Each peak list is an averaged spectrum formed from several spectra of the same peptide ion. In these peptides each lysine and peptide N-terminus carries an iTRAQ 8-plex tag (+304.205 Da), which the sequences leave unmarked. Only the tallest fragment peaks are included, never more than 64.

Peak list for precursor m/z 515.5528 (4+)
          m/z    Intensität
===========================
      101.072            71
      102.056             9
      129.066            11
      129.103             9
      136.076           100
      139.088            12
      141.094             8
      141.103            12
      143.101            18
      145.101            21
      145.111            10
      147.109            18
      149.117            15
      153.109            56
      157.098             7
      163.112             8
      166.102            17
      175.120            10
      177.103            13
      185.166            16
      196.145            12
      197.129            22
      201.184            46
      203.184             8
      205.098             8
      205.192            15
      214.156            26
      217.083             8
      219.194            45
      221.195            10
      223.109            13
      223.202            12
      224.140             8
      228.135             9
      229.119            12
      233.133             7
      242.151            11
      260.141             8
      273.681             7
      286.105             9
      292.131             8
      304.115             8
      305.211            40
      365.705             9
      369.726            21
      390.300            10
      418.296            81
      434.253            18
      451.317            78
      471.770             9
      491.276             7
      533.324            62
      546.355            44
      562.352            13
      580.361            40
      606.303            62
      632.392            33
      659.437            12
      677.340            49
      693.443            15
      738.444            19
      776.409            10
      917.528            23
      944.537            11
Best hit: LQLTDSYQLLEK
Posterior probability: 99%
Calculated monoisotopic mass: 2058.1822 Da
Intensity explained: 38%
Bonds covered: 6 of 11
Source protein: Glucose-1-phosphatase (agp, P19926)
Residues: 175-186
Taxon: Escherichia coli
Annotation:
ion	m/z
imm. Q	101.07
imm. E	102.06
imm. Y	136.08
internal-TDS-H2O	286.11
internal-TDS	304.12
intact tag	305.21
a1	390.30
b1	418.30
y1	451.32
b2	546.36
y2-H2O	562.35
y2	580.36
b3	659.44
y3	693.44
b6-H2O	944.54

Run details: The sample derives from Escherichia coli. Note that fragmentation was by HCD.